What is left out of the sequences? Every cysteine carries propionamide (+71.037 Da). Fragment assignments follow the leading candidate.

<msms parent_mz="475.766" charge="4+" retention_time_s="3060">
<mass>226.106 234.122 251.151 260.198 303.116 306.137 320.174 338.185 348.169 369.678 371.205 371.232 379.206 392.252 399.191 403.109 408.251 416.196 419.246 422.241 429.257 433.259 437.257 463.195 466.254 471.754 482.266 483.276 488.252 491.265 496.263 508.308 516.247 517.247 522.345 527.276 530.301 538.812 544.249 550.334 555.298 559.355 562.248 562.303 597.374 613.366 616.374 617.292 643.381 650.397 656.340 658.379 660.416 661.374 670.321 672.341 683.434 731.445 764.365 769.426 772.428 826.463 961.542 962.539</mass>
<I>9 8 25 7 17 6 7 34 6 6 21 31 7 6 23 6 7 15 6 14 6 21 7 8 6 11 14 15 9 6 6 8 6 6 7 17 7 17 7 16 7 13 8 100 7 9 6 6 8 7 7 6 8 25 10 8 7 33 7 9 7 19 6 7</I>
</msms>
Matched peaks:
| m/z | ion |
|---|---|
| 260.198 | y2 +LK |
| 562.303 | y4 +CQ |
| 661.374 | y5 +V |
| 251.151 | b2 +LH |
| 338.185 | b3 +S |
| 550.334 | b5 +LV |
| 538.812 | b10++ |
| 371.232 | y3-NH3 |
| 320.174 | b3-H2O |
| 433.259 | b4-H2O |
| 660.416 | b6-H2O |
| 530.301 | b10-NH3++ |
| 522.345 | a5 |
| 399.191 | int. PSVD |
| 416.196 | int. CQL |
Top hit: LHSLVKPSVDYVCQLK (0.90)
Modifications: only the fixed ones; Molecular formula: C86H142N22O24S; Monoisotopic mass: 1899.0288 Da; Bond coverage: 7 of 15; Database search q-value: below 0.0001; Protein match: Glutathione S-transferase LANCL1 (LANCL1, O43813); Location: 240-255; Taxon: Homo sapiens; Order taken from the database: L1-H2, L4-V5, K6-D10, C13-Q14, L15-K16

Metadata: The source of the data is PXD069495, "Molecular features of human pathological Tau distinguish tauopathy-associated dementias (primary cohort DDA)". Derived from Homo sapiens. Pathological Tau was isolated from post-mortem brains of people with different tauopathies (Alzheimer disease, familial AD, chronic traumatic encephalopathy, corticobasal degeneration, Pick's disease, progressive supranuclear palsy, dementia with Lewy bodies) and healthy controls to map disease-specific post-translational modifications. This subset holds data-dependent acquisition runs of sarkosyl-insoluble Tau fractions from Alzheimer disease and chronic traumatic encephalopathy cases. Experimental condition: material: cerebral cortex; clinical group: Alzheimer disease; extract: sarkosyl-insoluble fraction. Proteolytic enzyme: trypsin. The instrument in this experiment was timsTOF Pro.